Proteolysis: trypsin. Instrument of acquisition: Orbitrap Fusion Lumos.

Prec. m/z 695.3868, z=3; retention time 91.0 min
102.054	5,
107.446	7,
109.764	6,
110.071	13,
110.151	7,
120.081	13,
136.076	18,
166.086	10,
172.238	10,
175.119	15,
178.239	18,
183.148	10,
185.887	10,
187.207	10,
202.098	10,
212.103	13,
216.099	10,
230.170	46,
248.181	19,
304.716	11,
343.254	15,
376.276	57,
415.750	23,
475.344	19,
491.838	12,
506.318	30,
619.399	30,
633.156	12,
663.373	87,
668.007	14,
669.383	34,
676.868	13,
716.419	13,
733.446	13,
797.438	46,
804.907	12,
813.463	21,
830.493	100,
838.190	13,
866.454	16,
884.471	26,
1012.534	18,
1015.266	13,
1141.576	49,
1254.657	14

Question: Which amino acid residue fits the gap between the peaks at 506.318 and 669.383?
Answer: A residue mass of 163.063, that of tyrosine (Y), matches the observed gap of 163.065.

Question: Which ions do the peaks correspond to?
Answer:
mz,ion
376.276,y1
475.344,y2
619.399,y4
733.446,y5
830.493,y6
415.750,y6^2
343.254,b1
506.318,b2
669.383,b3
797.438,b4
884.471,b5
1012.534,b6
1141.576,b7
1254.657,b8
716.419,y5-NH3
813.463,y6-NH3
866.454,b5-H2O
212.103,internal-PN
216.099,internal-QS
102.054,imm(E)
136.076,imm(Y)
230.170,tag ion

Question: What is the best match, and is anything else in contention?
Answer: [TMT6plex]-LYYQSQELPNGSVK[TMT6plex] - 0.99

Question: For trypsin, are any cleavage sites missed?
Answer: Missed cleavages: none.

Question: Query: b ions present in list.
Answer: b1, b2, b3, b4, b5, b6, b7 and b8.

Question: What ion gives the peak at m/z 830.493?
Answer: Peak m/z 830.493 -> y6: the last 6 residues (PNGSVK), charge 1+.